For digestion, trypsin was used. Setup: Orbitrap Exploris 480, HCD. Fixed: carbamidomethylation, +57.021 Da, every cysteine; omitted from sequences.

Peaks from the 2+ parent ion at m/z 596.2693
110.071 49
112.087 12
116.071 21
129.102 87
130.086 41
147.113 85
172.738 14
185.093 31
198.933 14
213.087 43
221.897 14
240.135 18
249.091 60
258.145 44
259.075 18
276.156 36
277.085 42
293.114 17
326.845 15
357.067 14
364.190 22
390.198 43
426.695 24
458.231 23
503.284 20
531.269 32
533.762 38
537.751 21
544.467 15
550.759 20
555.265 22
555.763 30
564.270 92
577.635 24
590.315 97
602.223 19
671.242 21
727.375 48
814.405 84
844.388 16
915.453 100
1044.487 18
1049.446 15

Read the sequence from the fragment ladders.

A neutral mass of 1190.524 Da follows from the precursor at m/z 596.2693 with charge 2+.

Beginning at water plus a proton (19.018), read the y ions from the C-terminus:
y1 147.113: +128.095 = K
y2 276.156: +129.043 = E
y3 390.198: +114.042 = N
y4 503.284: +113.086 = L/I
y5 590.315: +87.031 = S
y6 727.375: +137.060 = H
y7 814.405: +87.030 = S
y8 915.453: +101.048 = T
y9 1044.487: +129.034 = E
Taking the last y ion from MH+ leaves 147.04 = M(+15.99)

From the N-terminus, the b series, with one proton (1.007) as its origin:
b2 277.085: +276.078 = possibly E + M(+15.99)
b ion 602.223: +325.138 = an unread stretch

Calculated mass 1190.524 Da; matched peptide M(ox)ETSHSLNEK. These steps cannot tell L from I.

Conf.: 99%
Interpreted peaks: {"110.071": "immonium H", "129.102": "y1-H2O+", "130.086": "y1-NH3+", "147.113": "y1+", "213.087": "b2-CH4SO+", "249.091": "a2+", "258.145": "y2-H2O+", "259.075": "b2-H2O+", "276.156": "y2+", "277.085": "b2+", "364.190": "y6++", "390.198": "y3+", "458.231": "y8++", "503.284": "y4+", "564.270": "p-CH4SO++", "590.315": "y5+", "602.223": "b5+", "671.242": "b6-H2O+", "727.375": "y6+", "814.405": "y7+", "915.453": "y8+", "1044.487": "y9+"}